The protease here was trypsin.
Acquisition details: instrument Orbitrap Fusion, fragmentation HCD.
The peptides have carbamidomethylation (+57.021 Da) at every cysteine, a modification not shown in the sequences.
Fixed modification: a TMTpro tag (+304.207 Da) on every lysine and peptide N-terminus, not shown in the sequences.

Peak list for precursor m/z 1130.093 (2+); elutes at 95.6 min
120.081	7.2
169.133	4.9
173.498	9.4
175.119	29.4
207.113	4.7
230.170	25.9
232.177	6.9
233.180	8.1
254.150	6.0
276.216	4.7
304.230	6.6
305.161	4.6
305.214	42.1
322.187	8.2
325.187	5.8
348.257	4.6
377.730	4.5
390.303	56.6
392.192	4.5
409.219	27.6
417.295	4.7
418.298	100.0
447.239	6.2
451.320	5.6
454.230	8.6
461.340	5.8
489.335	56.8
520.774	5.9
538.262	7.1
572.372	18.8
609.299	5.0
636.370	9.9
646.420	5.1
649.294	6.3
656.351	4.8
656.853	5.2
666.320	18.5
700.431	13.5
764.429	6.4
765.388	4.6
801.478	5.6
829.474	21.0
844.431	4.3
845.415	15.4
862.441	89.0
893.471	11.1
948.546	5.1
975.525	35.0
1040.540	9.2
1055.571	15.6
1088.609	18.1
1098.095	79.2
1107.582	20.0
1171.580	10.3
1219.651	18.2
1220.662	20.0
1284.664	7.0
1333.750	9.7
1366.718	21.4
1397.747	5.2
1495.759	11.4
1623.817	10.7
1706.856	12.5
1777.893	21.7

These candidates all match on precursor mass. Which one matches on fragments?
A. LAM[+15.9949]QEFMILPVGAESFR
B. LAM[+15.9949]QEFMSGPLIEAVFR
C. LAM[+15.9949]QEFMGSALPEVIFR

It's A: LAM[+15.9949]QEFMILPVGAESFR.

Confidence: 0.99
Ions assigned:
ion	m/z
y1	175.119
y2	322.187
y3	409.219
y4	538.262
y5	609.299
y6	666.320
y7	765.388
y8	862.441
y9	975.525
y10	1088.609
y11	1219.651
y12	1366.718
y13	1495.759
y14	1623.817
b1	418.298
b2	489.335
b3	636.370
b4	764.429
b5	893.471
b6	1040.540
b7	1171.580
b8	1284.664
b9	1397.747
y2-NH3	305.161
y3-NH3	392.192
y6-NH3	649.294
y8-H2O	844.431
y8-NH3	845.415
y15-CH4SO	1706.856
y16-CH4SO	1777.893
b3-CH4SO	572.372
b4-CH4SO	700.431
b5-CH4SO	829.474
b7-CH4SO	1107.582
b8-CH4SO	1220.662
b9-CH4SO	1333.750
a1	390.303
a2	461.340
prec-CH4SO++	1098.095
internal PVG	254.150
internal PVGA	325.187
internal PVGAE	454.230
immonium F	120.081
intact tag	305.214